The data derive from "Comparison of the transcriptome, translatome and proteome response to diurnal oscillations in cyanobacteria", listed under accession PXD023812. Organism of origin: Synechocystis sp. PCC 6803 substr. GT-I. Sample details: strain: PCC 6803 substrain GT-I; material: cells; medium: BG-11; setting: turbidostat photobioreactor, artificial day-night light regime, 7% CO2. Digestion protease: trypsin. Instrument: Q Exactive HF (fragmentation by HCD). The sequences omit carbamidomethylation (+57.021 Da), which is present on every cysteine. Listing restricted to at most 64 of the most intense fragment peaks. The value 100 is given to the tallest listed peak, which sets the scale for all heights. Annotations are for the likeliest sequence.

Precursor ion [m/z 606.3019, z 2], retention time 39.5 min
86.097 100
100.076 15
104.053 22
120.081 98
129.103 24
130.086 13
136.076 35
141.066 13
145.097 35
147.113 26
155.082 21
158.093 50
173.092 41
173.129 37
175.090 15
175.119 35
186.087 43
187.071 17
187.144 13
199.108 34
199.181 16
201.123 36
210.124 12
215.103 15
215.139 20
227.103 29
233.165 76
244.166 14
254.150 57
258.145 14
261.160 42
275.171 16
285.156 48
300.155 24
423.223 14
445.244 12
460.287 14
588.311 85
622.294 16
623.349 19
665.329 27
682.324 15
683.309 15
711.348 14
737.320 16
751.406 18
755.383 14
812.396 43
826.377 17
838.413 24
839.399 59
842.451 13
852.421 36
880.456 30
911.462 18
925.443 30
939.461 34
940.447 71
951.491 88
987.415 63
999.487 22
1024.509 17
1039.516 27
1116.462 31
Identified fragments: y1 at 147.113 | y3 at 423.223 | y5 at 683.309 | y7 at 839.399 | y8 at 940.447 | y9 at 1039.516 | b2 at 173.092 | y1-H2O at 129.103 | y1-NH3 at 130.086 | y2-H2O at 258.145 | b2-H2O at 155.082 | b3-H2O at 254.150 | a2 at 145.097 | a3 at 244.166 | imm(M) at 104.053 | imm(F) at 120.081
Best candidate: ATVTGVEMFQ[Deamidated]K
Estimated confidence: more likely than not